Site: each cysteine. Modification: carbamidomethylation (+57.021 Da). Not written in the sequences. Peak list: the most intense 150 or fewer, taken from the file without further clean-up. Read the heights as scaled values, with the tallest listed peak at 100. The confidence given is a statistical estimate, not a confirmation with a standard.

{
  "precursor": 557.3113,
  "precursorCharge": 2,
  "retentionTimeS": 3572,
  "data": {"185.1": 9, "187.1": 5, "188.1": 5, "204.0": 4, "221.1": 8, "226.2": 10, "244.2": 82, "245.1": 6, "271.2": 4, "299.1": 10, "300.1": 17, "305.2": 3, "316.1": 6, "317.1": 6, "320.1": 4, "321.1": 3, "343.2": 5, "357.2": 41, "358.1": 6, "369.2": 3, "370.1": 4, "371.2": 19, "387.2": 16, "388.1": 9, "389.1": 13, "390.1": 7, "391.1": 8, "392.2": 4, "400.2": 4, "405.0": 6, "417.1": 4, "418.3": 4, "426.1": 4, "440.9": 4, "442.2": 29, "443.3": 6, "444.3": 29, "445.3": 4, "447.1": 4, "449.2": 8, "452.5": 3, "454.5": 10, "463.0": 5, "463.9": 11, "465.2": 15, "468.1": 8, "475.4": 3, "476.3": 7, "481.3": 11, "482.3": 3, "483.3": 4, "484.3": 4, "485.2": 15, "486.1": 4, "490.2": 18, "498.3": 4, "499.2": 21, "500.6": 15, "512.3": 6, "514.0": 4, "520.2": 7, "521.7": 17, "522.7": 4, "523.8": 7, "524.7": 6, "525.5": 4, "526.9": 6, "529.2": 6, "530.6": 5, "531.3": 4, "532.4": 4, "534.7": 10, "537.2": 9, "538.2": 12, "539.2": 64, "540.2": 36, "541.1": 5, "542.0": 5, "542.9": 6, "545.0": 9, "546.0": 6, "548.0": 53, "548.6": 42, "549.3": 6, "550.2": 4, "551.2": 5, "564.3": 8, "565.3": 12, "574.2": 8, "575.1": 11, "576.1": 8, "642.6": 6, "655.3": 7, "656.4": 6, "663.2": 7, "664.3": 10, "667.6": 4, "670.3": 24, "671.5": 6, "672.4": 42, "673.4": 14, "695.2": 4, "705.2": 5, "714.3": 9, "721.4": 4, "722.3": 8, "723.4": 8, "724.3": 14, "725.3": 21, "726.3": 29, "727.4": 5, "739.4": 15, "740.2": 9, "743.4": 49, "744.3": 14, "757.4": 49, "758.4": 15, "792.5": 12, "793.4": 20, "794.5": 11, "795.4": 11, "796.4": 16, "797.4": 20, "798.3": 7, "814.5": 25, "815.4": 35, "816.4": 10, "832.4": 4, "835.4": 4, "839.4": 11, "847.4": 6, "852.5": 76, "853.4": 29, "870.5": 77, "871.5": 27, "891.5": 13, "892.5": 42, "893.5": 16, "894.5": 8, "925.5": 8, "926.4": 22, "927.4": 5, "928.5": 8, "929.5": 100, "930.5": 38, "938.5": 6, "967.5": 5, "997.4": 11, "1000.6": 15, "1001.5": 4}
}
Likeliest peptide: ALDAADISIPK - 99%
Chemical formula: C49H84N12O17
Monoisotopic mass: 1112.6077 Da
Explained intensity: 43%
Bond coverage: 8 of 10
Species: Escherichia coli
Neutral mass: 1112.608 Da
Peaks accounted for: 185.1 = b2, 244.2 = y2, 300.1 = b3, 343.2 = a4, 357.2 = y3, 358.1 = y3 iso1, 371.2 = b4, 442.2 = b5, 443.3 = b5 iso1, 444.3 = y4, 445.3 = y4 iso1, 548.0 = prec-H2O++, 655.3 = y6-NH3, 670.3 = b7, 671.5 = b7 iso1, 672.4 = y6, 673.4 = y6 iso1, 726.3 = y7-NH3, 727.4 = y7-NH3 iso1, 739.4 = b8-H2O, 740.2 = b8-H2O iso1, 743.4 = y7, 744.3 = y7 iso1, 757.4 = b8, 758.4 = b8 iso1, 796.4 = y8-H2O, 797.4 = y8-NH3, 798.3 = y8-NH3 iso1, 814.5 = y8, 870.5 = b9, 871.5 = b9 iso1, 929.5 = y9, 930.5 = y9 iso1, 967.5 = b10

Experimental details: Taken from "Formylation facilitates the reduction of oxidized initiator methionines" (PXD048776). The sample material stems from Escherichia coli. Conditions of this sample: method: C18 nanoLC, Orbitrap Fusion Lumos, positive mode, DDA CID. The proteins underwent trypsin digestion. The data were collected using CID fragmentation. MS2 resolution: low (0.5 m/z tolerance).